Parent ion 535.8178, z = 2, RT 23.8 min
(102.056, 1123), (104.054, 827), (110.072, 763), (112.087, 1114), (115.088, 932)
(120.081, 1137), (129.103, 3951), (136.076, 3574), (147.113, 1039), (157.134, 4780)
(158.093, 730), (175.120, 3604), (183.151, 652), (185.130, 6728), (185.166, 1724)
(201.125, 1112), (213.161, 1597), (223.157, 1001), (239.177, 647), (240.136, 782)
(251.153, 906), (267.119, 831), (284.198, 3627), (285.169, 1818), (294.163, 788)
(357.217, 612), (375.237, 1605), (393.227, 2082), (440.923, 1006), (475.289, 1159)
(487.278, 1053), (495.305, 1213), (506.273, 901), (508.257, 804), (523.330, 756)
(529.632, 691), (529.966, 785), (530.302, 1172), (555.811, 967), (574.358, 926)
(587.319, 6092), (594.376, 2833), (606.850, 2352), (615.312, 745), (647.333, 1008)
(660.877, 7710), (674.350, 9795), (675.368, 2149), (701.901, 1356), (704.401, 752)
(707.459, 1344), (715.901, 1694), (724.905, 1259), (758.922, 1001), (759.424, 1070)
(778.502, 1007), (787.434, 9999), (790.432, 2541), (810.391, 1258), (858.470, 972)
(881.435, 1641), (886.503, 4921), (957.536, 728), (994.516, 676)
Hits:
1) ALVLSPDLSR, near certain, 99%
Mods: none
Molecular formula: C47H83N13O15
Precursor error: +7.4 ppm
Explained intensity: 46%
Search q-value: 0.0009
Protein match: DNA-directed DNA polymerase (DEACI_1974, A0A8S0WPZ3)
Residues: 470-479
Neutral mass: 1069.621 Da
Residues the ladder does not order: A1-L2, P6-D7, L8-S9
Identified fragments: imm. R-NH3 112.087; a(2) 157.134; y(1)-NH3 158.093; y(1) 175.120; b(2) 185.130; int. LV-CO 185.166; int. LS 201.125; int. LV 213.161; b(3) 284.198; y(5)^2 294.163; y(3) 375.237; y(5) 587.319; y(6) 674.350; y(7) 787.434; y(8) 886.503
Another precursor seems to contribute: AGRPLVLAYRDFAR, charge 3, m/z 535.64; its peaks: b(3) 285.169; y(3) 393.227; b(5) 495.305; y(4) 508.257; b(6) 594.376; b(7) 707.459; b(8) 778.502

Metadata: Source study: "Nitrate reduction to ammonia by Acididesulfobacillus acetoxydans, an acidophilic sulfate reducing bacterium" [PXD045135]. organism=Acididesulfobacillus acetoxydans. Sample conditions: strain: DSM 29876; material: cells; medium: anoxic basal medium with glycerol and yeast extract; time: mid-exponential phase; treatment: sulfate as electron acceptor (20 mM sulfate). The enzyme used for digestion was trypsin. Fragmentation by HCD; spectra measured on Orbitrap Exploris 480.